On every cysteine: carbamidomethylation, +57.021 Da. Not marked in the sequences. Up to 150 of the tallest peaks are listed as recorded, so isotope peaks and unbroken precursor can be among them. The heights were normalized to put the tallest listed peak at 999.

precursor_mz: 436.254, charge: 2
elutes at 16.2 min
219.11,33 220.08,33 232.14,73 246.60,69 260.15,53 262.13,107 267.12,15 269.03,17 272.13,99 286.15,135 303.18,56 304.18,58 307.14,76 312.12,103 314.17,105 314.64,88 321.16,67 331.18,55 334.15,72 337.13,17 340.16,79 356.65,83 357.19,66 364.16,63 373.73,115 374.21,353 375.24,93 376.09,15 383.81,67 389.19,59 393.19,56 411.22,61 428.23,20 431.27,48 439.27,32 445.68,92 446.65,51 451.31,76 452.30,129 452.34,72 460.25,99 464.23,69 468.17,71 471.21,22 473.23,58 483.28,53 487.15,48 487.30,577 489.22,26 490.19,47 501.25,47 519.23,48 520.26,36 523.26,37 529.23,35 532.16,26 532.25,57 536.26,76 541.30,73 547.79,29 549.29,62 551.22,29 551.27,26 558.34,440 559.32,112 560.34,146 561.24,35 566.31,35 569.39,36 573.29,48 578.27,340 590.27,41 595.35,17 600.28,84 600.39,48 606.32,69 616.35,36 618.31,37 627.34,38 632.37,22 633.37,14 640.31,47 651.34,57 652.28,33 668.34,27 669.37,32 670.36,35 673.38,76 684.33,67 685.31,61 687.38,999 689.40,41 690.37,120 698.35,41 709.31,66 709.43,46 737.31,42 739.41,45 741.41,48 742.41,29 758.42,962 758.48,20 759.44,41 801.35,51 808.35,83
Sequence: IAEAIAAGR
Conf.: 0.99
Other candidates: none in contention
Molecular formula: C37H66N12O12
Monoisotopic mass: 870.4923 Da
Matched intensity: 43%
Protein: Electron transfer flavoprotein-ubiquinone oxidoreductase (BruAb1_0640, Q57EB9)
Position in protein: 356-364
Neutral mass: 870.493 Da
Order taken from the database: G8-R9
Labelled peaks: [(232.14, "y2"), (272.13, "internal AEA"), (286.15, "y3-NH3"), (303.18, "y3"), (314.17, "b3"), (357.19, "y4-NH3"), (374.21, "y4"), (487.30, "y5"), (541.30, "y6-NH3"), (558.34, "y6"), (669.37, "y7-H2O"), (670.36, "y7-NH3"), (687.38, "y7"), (758.42, "y8")]

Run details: The material is from Brucella abortus. Sample details: material: cell lysate; extract: Strep-tag affinity pull-down of MpcA (MagStrep XT beads). Proteolytic enzyme: trypsin. Acquisition was done on timsTOF Pro.